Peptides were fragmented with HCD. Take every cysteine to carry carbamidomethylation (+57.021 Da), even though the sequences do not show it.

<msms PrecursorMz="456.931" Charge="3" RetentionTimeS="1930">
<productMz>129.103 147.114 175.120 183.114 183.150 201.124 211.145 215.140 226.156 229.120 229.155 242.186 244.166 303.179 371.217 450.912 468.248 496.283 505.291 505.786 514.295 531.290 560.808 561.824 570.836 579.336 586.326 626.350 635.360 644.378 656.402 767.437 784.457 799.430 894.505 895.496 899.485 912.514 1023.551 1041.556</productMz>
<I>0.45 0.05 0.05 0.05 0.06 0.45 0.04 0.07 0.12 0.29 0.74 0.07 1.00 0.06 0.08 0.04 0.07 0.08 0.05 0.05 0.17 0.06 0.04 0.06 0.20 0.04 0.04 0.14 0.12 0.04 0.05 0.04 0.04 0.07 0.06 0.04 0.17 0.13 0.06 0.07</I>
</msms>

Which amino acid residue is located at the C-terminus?
Leucine or isoleucine, i.e. L/I.

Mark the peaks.
a2+	201.124
y2-H2O+	211.145
int. KP	226.156
b2+	229.120
y2+	229.155
int. LK	242.186
y9-H2O++	505.291
y9-NH3++	505.786
y9++	514.295
y10-H2O++	561.824
y10++	570.836
y11-H2O++	626.350
y11++	635.360
y6+	656.402
y7-NH3+	767.437
y7+	784.457
y8+	899.485

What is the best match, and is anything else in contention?
VELKDQTKPTPL, firm, 99%

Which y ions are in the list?
y2, y6, y7, y8, y9, y10 and y11.